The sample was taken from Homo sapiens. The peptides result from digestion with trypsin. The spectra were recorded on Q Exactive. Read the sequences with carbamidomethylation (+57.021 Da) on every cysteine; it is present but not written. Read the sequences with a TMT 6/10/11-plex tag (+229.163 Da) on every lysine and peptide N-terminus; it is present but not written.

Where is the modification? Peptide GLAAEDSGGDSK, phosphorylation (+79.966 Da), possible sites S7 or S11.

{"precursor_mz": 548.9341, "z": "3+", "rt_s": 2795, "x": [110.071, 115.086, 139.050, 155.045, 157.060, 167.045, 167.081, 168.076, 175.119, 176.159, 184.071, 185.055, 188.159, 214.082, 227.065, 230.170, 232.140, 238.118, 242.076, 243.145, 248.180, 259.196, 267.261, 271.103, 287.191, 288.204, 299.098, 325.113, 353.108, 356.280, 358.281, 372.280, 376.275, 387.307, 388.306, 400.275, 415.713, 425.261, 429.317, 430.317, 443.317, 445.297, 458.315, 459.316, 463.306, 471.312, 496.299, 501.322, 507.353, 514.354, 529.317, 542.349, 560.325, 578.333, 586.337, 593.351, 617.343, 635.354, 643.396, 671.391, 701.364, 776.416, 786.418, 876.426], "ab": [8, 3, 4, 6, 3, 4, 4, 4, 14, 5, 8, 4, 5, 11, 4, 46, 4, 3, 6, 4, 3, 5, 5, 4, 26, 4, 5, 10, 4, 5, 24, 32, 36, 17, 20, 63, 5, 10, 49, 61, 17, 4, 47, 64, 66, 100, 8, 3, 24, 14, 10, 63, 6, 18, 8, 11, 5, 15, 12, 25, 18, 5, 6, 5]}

Answer: S7 (GLAAEDS[Phospho]GGDSK). y2 at 463.306, y3 at 578.333 and y4 at 635.354 can be matched with the modification on S7, but not with it on S11.

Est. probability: 0.99
Peaks accounted for:
y1 +K	376.275
y2 +S	463.306
y3 +D	578.333
y4 +G	635.354
b1 +G	287.191
b2 +L	400.275
b3 +A	471.312
b4 +A	542.349
b5 +E	671.391
b6 +D	786.418
y2-H2O	445.297
y3-H2O	560.325
y4-H2O	617.343
y7-H3PO4	876.426
a1	259.196
a2	372.280
a3	443.317
a4	514.354
a5	643.396
tag ion	230.170